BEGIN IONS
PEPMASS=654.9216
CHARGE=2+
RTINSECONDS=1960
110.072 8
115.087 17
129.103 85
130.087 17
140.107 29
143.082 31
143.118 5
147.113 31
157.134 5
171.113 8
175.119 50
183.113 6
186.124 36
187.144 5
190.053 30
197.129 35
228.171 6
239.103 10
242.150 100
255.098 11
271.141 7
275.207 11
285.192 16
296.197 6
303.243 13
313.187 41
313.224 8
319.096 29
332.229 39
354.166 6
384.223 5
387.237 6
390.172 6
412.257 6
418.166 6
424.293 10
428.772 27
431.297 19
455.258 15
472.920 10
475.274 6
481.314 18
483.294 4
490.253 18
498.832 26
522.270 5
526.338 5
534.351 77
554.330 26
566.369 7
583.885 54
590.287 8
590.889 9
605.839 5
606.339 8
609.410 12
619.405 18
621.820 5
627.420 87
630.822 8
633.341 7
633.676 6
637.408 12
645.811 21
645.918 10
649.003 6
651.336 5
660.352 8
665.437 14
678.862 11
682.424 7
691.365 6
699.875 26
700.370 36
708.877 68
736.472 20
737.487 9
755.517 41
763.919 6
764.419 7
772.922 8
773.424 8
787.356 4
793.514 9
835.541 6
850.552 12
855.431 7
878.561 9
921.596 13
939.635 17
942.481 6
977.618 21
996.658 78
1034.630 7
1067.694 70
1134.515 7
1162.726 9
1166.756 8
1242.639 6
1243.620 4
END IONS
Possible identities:
1. AAVAGK[Propionyl]KPVVGKK (good, 90%)
Modified residues: propionylation on K6
Precursor mass error: -0.2 ppm
Matched intensity: 60%
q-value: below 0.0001
Protein: Large ribosomal subunit protein uL4 (RPL4, P36578)
Protein positions: 369-381
Annotation: a2 115.087 | y1-H2O 129.103 | y1-NH3 130.087 | b2 143.082 | AV-CO internal 143.118 | y1 147.113 | AV internal 171.113 | GK internal 186.124 | PV internal 197.129 | b3 242.150 | y2 275.207 | a4 285.192 | PVV internal 296.197 | b4 313.187 | K[Propionyl]K internal 313.224 | y3 332.229 | VAGK[Propionyl] internal 412.257 | KPVV internal 424.293 | y4 431.297 | PVVGK internal 481.314 | y9++ 498.832 | a6 526.338 | y10++ 534.351 | b6 554.330 | y11++ 583.885 | y12++ 619.405 | y6 627.420 | prec-H2O++ 645.918 | b7 682.424 | y7 755.517 | y8 939.635 | b10 977.618 | y9 996.658 | b11 1034.630 | y10 1067.694 | b12 1162.726 | y11 1166.756

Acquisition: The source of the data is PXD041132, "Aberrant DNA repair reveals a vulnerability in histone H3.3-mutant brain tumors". The sample under study is from Homo sapiens. Sample details: strain: U2OS; material: cells (histone gel bands from total extract). The peptides come from proteins digested with trypsin. Note that the data were acquired on Q Exactive HF with HCD fragmentation.